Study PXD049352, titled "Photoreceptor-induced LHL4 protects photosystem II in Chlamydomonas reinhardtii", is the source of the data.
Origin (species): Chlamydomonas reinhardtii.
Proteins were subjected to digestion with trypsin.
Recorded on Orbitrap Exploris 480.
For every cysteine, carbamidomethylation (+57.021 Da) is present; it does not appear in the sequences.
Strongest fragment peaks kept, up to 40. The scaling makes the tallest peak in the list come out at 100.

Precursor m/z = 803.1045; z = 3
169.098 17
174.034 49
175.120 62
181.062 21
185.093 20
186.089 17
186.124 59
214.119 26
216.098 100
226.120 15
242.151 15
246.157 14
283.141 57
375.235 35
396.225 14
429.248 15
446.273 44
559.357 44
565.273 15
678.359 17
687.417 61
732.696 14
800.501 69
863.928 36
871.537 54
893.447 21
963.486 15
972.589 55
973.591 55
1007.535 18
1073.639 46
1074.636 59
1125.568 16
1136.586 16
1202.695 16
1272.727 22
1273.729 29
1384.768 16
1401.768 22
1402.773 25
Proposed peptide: SQLKNPQD(-h2o)IEAQTTALQIASLR
P(correct): 50%
Runners-up: S(-h2o)QLKNPQDIEAQTTALQIASLR 5%; none of these 45%
Localization is not certain.
Neutral mass: 2406.292 Da
Matched peaks for the first candidate: 175.12 y1, 216.10 b2, 226.12 int PQ, 242.15 int QL, 375.24 y3, 429.25 y4-NH3, 446.27 y4, 559.36 y5, 687.42 y6, 800.50 y7, 871.54 y8, 893.45 b8, 972.59 y9, 973.59 y9 13C, 1073.64 y10, 1074.64 y10 13C, 1272.73 y12, 1273.73 y12 13C, 1401.77 y13, 1402.77 y13 13C